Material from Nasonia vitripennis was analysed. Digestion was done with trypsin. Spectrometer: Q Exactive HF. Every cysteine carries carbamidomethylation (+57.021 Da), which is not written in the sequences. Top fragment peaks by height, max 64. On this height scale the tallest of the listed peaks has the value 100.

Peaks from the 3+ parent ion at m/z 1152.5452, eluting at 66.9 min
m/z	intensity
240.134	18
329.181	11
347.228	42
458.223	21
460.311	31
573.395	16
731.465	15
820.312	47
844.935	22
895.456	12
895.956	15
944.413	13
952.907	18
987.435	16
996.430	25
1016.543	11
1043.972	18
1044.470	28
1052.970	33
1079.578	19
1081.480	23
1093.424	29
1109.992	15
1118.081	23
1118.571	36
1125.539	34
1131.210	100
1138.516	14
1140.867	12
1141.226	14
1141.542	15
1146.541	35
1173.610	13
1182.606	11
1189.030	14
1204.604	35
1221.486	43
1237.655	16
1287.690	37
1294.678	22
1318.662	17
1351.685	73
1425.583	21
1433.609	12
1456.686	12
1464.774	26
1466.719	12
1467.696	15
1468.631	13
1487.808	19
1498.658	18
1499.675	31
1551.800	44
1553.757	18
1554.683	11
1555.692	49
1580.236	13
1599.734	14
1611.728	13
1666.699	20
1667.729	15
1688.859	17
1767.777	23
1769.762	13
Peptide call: KEAESCDCLQGFQLTHSLGGGTGSGM(ox)GTLLISK (confidence 99%)
Elemental formula: C143H235N41O52S3
Calculated mass: 3454.6167 Da
Precursor error: -0.8 ppm
Precursor neutral mass: 3454.614 Da
Order not fixed by the main ion series: K1-E2, S5-D7, C8-L9, G11-F12, Q13-L14, G23-M26, G27-T28, S32-K33
What each peak is: 1131.210 -> p-CH4SO(3+), 1351.685 -> y15, 1555.692 -> y30-NH3(2+), 820.312 -> b7, 1551.800 -> y17, 1221.486 -> b10, 347.228 -> y3, 1287.690 -> y15-CH4SO, 1146.541 -> p-H2O(3+), 1052.970 -> b18(2+), 460.311 -> y4, 1093.424 -> b9, 1044.470 -> b18-NH3(2+), 1464.774 -> y16, 996.430 -> b17(2+), 1081.480 -> b19(2+), 1767.777 -> b15, 1118.081 -> y23(2+), 1294.678 -> y14, 844.935 -> y18(2+), 458.223 -> b4, 1425.583 -> b12, 1666.699 -> b14, 1487.808 -> y17-CH4SO, 1079.578 -> y11, 1498.658 -> b29(2+), 240.134 -> b2-H2O, 952.907 -> b16(2+), 1043.972 -> b18-H2O(2+), 1688.859 -> y18, 1318.662 -> y26(2+), 573.395 -> y5, 987.435 -> b17-H2O(2+), 1237.655 -> y13, 895.956 -> y19(2+) iso1, 1109.992 -> b20(2+), 731.465 -> y7, 1599.734 -> y31(2+), 1189.030 -> b22(2+), 1138.516 -> b21(2+), 944.413 -> b16-NH3(2+), 1611.728 -> b31(2+), 1433.609 -> b28-NH3(2+), 895.456 -> y19(2+), 329.181 -> b3